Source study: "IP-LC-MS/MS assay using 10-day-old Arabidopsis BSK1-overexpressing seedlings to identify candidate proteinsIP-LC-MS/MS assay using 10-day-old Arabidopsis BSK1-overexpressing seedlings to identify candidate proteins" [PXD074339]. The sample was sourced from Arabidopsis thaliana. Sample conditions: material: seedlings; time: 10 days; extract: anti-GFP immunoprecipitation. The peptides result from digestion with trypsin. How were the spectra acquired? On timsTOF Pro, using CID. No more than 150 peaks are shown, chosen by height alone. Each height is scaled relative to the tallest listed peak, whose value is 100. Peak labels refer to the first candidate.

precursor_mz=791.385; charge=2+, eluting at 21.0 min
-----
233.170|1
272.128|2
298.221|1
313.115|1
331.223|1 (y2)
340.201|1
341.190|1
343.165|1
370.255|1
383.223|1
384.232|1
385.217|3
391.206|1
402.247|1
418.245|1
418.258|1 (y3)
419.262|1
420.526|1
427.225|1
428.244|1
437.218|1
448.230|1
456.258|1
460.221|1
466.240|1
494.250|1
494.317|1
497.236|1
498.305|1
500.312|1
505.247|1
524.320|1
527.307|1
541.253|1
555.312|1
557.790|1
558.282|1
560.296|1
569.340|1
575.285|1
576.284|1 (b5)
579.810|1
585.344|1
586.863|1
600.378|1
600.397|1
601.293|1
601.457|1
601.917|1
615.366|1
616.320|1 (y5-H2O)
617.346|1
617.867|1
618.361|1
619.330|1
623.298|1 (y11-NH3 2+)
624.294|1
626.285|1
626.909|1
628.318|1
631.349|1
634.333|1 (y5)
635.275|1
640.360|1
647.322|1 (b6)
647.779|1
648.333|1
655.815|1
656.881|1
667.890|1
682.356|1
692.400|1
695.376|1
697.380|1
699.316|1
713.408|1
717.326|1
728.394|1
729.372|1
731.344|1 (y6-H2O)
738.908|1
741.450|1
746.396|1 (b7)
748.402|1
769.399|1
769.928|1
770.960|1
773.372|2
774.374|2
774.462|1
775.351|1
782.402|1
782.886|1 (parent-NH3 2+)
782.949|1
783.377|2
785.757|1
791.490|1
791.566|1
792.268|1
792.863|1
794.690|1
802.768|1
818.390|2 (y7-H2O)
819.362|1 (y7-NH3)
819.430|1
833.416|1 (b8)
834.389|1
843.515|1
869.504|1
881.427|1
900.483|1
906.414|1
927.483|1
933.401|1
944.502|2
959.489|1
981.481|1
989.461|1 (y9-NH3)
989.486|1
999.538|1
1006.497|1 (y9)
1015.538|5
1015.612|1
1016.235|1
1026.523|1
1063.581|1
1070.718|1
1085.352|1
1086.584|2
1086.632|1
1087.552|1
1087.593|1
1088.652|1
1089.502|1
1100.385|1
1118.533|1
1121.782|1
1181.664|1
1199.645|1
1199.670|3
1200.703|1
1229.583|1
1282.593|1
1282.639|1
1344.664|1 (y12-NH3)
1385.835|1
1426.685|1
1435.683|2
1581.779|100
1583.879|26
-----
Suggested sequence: GYVQQAVSDTDSRR - 60%
Precursor neutral mass: 1580.755 Da